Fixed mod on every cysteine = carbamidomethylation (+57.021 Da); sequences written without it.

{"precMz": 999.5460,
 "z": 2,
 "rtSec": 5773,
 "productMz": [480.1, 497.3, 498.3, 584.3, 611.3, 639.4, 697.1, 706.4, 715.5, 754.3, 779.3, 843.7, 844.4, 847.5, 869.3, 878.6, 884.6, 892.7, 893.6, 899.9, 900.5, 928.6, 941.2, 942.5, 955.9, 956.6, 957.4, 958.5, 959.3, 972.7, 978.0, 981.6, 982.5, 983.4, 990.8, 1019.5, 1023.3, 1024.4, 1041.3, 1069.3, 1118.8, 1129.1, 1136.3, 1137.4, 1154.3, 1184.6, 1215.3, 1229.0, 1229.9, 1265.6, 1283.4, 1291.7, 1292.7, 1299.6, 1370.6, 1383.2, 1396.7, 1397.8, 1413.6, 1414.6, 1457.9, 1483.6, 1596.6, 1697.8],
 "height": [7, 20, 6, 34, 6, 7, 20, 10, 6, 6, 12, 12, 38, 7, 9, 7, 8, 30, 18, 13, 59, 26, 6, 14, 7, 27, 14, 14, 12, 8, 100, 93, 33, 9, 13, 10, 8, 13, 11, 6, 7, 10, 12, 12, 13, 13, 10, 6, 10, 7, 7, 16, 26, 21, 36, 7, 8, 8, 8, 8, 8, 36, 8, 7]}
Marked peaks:
ion	m/z
y5	584.3
y6	697.1
y7	844.4
y10	1184.6
y11	1299.6
y12	1370.6
y13	1483.6
y14	1596.6
y15	1697.8
y16^2	899.9
b9	928.6
b10	1041.3
b13	1414.6
y4-NH3	480.1
b6-NH3	611.3
b10-H2O	1023.3
b10-NH3	1024.4
b12-H2O	1283.4
b13-H2O	1396.7
b13-NH3	1397.8
y4 or b5-H2O	497.3
precursor-H2O^2	990.8
Proposed peptides:
#1 QATTIIADNIIFLSDQTK(+6) (0.99)
Modifications: a heavy SILAC label on K18 | Theoretical neutral mass: 1997.0777 Da | Mass error: -0.1 ppm | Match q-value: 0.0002 | Taxon: Mus musculus | Observed mass: 1997.077 Da

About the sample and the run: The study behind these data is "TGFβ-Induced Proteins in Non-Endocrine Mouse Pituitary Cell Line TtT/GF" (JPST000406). The biological source of the sample is Mus musculus. Sample details: strain: TtT/GF; material: cultured cells; silac mix: vehicle (light) and TGFβ (heavy); fraction: fraction 3. Proteolytic enzyme: trypsin. MS instrument: LTQ Orbitrap. Low-resolution MS/MS; allow 0.5 m/z on fragment masses.